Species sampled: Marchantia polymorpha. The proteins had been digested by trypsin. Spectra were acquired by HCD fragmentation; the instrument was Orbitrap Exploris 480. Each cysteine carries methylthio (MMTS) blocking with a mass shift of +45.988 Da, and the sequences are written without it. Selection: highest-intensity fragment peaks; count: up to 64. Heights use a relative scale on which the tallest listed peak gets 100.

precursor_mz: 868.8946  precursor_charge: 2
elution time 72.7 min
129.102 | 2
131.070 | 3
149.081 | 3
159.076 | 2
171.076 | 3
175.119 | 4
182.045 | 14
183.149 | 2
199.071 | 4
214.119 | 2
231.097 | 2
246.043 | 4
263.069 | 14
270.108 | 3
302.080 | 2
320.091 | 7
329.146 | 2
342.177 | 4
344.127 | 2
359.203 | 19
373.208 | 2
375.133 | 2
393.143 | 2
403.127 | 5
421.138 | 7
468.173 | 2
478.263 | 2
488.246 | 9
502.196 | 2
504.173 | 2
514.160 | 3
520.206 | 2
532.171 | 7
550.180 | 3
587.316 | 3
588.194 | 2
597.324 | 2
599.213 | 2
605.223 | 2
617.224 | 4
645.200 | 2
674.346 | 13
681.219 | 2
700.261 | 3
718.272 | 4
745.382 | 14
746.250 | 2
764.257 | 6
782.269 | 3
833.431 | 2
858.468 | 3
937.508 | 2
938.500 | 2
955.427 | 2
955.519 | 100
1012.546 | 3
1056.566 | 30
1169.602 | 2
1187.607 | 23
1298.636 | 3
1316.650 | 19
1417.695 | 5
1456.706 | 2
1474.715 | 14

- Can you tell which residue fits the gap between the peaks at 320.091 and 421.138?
  The gap equals 101.047 and corresponds to threonine (T), which has a residue mass of 101.048.

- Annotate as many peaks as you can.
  [(159.076, "int. GT"), (175.119, "y1"), (199.071, "b2-CH4SO"), (231.097, "int. TE"), (263.069, "b2"), (302.080, "b3-H2O"), (320.091, "b3"), (342.177, "y3-NH3"), (359.203, "y3"), (393.143, "a4"), (403.127, "b4-H2O"), (421.138, "b4"), (478.263, "y9++"), (488.246, "y4"), (532.171, "b5-H2O"), (550.180, "b5"), (587.316, "y5"), (597.324, "int. PIASVE"), (617.224, "b6-CH4SO"), (674.346, "y6"), (681.219, "b6"), (718.272, "b7-CH4SO"), (745.382, "y7"), (764.257, "b7-H2O"), (782.269, "b7"), (858.468, "y8"), (937.508, "y9-H2O"), (938.500, "y9-NH3"), (955.519, "y9"), (1056.566, "y10"), (1169.602, "y11-H2O"), (1187.607, "y11"), (1298.636, "y12-H2O"), (1316.650, "y12"), (1417.695, "y13"), (1456.706, "y14-H2O"), (1474.715, "y14")]

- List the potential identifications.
  - DM[Oxidation]GTEMTPIASVEPSR: 0.99